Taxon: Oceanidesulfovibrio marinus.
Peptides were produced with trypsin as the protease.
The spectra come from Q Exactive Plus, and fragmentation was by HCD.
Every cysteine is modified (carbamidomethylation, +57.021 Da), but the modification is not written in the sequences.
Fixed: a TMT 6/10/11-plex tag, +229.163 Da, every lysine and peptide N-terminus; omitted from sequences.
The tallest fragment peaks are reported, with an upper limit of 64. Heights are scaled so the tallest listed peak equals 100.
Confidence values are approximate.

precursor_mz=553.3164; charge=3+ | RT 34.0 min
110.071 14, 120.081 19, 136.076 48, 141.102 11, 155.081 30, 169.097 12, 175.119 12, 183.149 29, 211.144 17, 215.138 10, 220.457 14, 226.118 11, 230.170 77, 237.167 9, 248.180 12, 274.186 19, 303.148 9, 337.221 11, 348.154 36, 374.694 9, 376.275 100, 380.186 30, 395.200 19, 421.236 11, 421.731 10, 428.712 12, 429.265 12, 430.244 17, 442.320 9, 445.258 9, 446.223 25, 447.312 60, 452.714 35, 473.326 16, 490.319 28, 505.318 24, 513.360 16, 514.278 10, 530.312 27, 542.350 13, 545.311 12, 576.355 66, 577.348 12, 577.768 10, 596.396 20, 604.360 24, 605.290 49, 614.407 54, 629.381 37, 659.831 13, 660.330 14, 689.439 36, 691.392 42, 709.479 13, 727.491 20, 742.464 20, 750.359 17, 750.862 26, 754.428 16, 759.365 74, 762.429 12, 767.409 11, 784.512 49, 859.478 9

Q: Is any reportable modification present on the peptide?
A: No, there is none to report.

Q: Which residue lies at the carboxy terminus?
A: Lysine [K].

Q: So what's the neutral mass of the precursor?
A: (m/z − 1.00728) × 3 = 1656.927 Da.

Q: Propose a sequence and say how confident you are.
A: GSACPGPLLEAK
Match probability: 99%

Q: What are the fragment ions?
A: 230.170 = intact tag, 376.275 = y1, 445.258 = b3, 447.312 = y2, 576.355 = y3, 605.290 = b4, 689.439 = y4, 759.365 = b6, 784.512 = y5-H2O

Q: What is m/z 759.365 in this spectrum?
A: m/z 759.365 represents b6, namely the first 6 residues (GSACPG), charge 1+.

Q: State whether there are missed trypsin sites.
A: Zero missed sites.

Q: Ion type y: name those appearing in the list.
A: y1, y2, y3 and y4.